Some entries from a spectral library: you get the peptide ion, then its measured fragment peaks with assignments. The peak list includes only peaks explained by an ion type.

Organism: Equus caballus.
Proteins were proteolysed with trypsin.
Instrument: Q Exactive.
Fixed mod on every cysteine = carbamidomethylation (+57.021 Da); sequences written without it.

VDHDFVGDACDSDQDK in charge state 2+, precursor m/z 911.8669
110.072[999] imm(H)
129.103[117] y1-H2O+
147.113[192] y1+
253.094[789] int DH
262.140[177] y2+
352.162[321] b3+
368.122[417] int DHD
373.172[223] y3-NH3+
467.189[626] b4+
586.263[267] a5+
592.258[318] y5+
614.258[479] b5+
713.326[193] b6+
938.349[279] y8+
1110.399[438] y10+
Confidence: 99%

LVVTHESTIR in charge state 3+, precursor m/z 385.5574
110.072[792] imm(H)
158.093[94] y1-NH3+
171.150[295] int VV-CO
173.128[132] int VT-CO
175.119[393] y1+
183.113[78] int VT-H2O
185.165[696] a2+
199.145[123] int VV
201.124[126] int VT
213.160[64] b2+
239.114[350] int TH
267.109[150] int HE
338.183[66] int VTH
368.157[79] int THE
371.697[999] y6++
413.215[87] y7-H2O++
422.220[350] y7++
471.755[85] y8++
476.284[422] y4+
605.327[724] y5+
742.386[282] y6+
843.433[219] y7+
Confidence: 99%